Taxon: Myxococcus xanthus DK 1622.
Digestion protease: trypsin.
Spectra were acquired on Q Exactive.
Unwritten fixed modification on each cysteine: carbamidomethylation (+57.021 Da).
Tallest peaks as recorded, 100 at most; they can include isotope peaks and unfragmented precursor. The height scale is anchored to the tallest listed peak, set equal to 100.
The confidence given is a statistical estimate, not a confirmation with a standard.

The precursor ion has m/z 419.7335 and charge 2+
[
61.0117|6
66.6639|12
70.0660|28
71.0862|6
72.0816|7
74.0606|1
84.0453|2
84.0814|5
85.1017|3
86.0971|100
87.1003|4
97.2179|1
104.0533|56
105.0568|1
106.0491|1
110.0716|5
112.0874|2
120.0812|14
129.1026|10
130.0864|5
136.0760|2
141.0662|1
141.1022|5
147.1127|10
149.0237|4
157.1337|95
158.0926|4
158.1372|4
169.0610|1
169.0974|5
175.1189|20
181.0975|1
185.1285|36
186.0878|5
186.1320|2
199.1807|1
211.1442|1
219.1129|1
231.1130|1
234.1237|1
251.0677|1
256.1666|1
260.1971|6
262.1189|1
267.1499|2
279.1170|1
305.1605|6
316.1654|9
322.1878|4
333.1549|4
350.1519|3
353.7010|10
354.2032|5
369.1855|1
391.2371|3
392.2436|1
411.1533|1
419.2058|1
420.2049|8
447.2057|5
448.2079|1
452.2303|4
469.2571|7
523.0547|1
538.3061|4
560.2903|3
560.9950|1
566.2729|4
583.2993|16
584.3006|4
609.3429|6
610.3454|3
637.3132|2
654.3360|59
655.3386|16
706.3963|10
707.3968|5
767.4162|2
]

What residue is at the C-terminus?
It is arginine (R).

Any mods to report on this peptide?
No modification to report.

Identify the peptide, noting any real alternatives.
ALANFFR (0.99)

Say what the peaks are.
86.0971 Imm-L/I, 87.1003 Imm-L/I isotope, 112.0874 Imm-R-NH3, 120.0812 Imm-F, 157.1337 a2+, 158.0926 y1-NH3+, 158.1372 a2+ isotope, 175.1189 y1+, 185.1285 b2+, 186.0878 internal AN, 186.1320 b2+ isotope, 234.1237 internal NF-CO, 256.1666 b3+, 262.1189 internal NF, 305.1605 y2-NH3+, 322.1878 y2+, 333.1549 internal ANF, 452.2303 y3-NH3+, 469.2571 y3+, 566.2729 y4-NH3+, 583.2993 y4+, 584.3006 y4+ isotope, 637.3132 y5-NH3+, 654.3360 y5+, 655.3386 y5+ isotope, 767.4162 y6+
Probably mixed in: MPAFMLK (2+), giving 147.1127 y1+, 260.1971 y2+, 391.2371 y3+, 447.2057 b4+, 538.3061 y4+, 609.3429 y5+, 706.3963 y6+